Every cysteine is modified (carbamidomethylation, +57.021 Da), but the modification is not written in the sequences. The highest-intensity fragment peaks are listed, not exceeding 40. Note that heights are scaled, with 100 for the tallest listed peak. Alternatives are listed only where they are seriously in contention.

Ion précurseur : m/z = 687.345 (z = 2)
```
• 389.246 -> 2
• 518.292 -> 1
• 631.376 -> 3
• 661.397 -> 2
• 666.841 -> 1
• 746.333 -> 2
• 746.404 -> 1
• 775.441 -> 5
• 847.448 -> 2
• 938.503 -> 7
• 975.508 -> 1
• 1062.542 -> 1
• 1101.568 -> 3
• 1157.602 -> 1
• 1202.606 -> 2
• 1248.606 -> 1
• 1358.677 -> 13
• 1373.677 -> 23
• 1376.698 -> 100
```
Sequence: TDIHGNALQYNK
Confidence in the match: weak, 60%
Competing matches: none found
Ion assignments:
1157.60	y10+
1373.68	parent+

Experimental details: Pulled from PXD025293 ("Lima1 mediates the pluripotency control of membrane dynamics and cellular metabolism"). Organism: Mus musculus. Conditions of this sample: treatment: proximity-dependent biotinylation of Lima1 interactors; extract: anti-biotin antibody enrichment of biotinylated peptides. Digest: trypsin. MS instrument: timsTOF Pro. Note that fragments of known charge are reported as if singly charged.